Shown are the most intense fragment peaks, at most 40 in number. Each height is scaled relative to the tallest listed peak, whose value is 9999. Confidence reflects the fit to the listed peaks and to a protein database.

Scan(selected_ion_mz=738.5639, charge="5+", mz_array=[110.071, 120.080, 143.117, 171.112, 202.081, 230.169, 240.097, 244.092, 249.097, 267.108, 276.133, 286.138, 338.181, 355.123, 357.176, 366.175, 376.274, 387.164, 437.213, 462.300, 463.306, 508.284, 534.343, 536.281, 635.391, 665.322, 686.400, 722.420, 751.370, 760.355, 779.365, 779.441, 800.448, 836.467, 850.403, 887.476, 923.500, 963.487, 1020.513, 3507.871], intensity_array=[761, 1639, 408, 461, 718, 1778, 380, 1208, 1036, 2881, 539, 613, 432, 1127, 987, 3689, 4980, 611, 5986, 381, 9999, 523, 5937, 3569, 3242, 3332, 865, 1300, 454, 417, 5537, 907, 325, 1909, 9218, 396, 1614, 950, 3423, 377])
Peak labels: immonium H at 110.071 | immonium F at 120.080 | internal VA-CO at 143.117 | internal VA at 171.112 | internal NS at 202.081 | tag ion at 230.169 | internal EN at 244.092 | b2-H2O at 249.097 | b2 at 267.108 | internal QF at 276.133 | internal GLD at 286.138 | a3 at 338.181 | internal LDQ at 357.176 | b3 at 366.175 | y1 at 376.274 | b4 at 437.213 | y2 at 463.306 | a5 at 508.284 | y3 at 534.343 | b5 at 536.281 | y4 at 635.391 | b6 at 665.322 | y5 at 722.420 | a7 at 751.370 | b7 at 779.365 | y6 at 779.441 | y7 at 836.467 | b8 at 850.403 | y8 at 923.500 | b9 at 963.487 | b10 at 1020.513
ID: [Acetyl]-SHVAVENALGLDQQFAGLDLNSSDNQSGGSTASK[TMT6plex], very strong
Modified residues: acetylation on the N-terminus and a TMT 6/10/11-plex tag on K34
Formula: C151[13C]4H247N44[15N]O59
Calculated monoisotopic mass: 3687.7815 Da
Mass error: +0.4 ppm
Share of listed intensity explained: 94%
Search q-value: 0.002
Species: Homo sapiens
Neutral mass: 3687.783 Da
Residues the ladder does not order: S1-H2, L11-Q26

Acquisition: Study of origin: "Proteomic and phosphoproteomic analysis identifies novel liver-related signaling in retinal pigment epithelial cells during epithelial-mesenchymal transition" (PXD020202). The sample under study is from Homo sapiens. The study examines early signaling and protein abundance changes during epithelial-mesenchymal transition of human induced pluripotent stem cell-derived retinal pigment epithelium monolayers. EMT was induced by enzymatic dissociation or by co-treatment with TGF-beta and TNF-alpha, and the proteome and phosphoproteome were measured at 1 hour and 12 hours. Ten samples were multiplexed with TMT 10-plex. The protease used was trypsin. The instrument was Q Exactive. Fragments with a clear isotope pattern were recalculated as singly charged ions.